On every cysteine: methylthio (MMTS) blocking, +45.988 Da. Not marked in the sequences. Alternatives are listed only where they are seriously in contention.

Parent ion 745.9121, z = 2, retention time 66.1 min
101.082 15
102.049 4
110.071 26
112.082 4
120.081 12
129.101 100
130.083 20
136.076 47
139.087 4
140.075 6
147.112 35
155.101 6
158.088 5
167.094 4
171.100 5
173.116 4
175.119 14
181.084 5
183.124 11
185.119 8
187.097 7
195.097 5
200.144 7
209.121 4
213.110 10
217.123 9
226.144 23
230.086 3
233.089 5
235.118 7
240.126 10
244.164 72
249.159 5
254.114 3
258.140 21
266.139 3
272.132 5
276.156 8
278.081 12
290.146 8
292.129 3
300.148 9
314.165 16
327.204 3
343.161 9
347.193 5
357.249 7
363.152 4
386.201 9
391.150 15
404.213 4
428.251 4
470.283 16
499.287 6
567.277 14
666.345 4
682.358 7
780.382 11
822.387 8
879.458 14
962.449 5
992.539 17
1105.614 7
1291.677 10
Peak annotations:
y1-H2O: 129.101
Imm-Y: 136.076
y1: 147.112
y2-H2O: 258.140
y2: 276.156
internal-LVN: 327.204
b4: 386.201
y3: 404.213
internal-KDAI: 428.251
b5: 499.287
y4: 567.277
y5: 666.345
y6: 780.382
y7: 879.458
y8: 992.539
y9: 1105.614
y11: 1291.677
Leading candidate: AKDAILVNVYQEK
ID confidence: confident, 99%
Elemental formula: C67H111N17O21 | Monoisotopic mass: 1489.8140 Da | Precursor error: -2.9 ppm | Share of listed intensity explained: 41% | Protein: Putative peptidyl-prolyl cis-trans isomerase Cbf2 (cbf2, Q0PAS1) | Protein positions: 93-105 | Species: Campylobacter jejuni | Neutral mass: 1489.810 Da | Residues the ladder does not order: A1-K2, D3-A4

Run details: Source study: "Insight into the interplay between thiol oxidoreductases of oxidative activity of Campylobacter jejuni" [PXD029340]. Species of origin: Campylobacter jejuni subsp. jejuni 81116. Conditions of this sample: strain: 81116; genome: CP000814; material: cells; extract: periplasmic proteins (osmotic shock, TCA precipitation); medium: BHI with 5% fetal bovine serum; time: 16-18 h; setting: microaerobic, 37 °C. Proteolysis was carried out with trypsin. The experiment used Q Exactive as its mass spectrometer.